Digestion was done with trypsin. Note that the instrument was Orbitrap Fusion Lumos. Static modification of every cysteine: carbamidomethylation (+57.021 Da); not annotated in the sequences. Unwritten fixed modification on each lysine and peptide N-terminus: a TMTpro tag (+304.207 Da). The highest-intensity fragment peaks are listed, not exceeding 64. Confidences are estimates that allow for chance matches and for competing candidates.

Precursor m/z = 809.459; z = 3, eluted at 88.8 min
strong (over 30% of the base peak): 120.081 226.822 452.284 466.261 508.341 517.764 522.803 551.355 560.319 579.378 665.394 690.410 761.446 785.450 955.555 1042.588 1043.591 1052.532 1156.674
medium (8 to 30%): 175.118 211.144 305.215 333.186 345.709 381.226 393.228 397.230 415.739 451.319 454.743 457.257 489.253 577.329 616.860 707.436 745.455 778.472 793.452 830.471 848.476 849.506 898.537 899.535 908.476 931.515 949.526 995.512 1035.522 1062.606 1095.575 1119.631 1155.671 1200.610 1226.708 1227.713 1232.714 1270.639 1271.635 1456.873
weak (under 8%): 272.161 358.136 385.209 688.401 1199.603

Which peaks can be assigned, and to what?
451.319 = y1, 508.341 = y2, 579.378 = y3, 707.436 = y4, 778.472 = y5, 849.506 = y6, 1095.575 = y8, 577.329 = b3, 690.410 = b4, 761.446 = b5, 848.476 = b6, 949.526 = b7, 1062.606 = b8, 1119.631 = b9, 1232.714 = b10, 345.709 = y4-NH3^2+, 381.226 = y5-NH3^2+, 830.471 = b6-H2O, 931.515 = b7-H2O, 272.161 = internal SAI, 385.209 = internal GLVD, 305.215 = intact tag

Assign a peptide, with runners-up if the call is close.
NSAIASTIGLVDMAAQAGK (0.99)
Apparently also in the isolation window: FVNQDSGFALSGLPLIESAR, charge 3, m/z 809.11; its peaks: 175.118 = y1, 333.186 = y3, 665.394 = b3, 688.401 = y6, 785.450 = y7, 793.452 = b4, 898.537 = y8, 908.476 = b5, 955.555 = y9, 995.512 = b6, 1042.588 = y10, 1052.532 = b7, 1155.671 = y11, 1199.603 = b8, 1226.708 = y12, 1270.639 = b9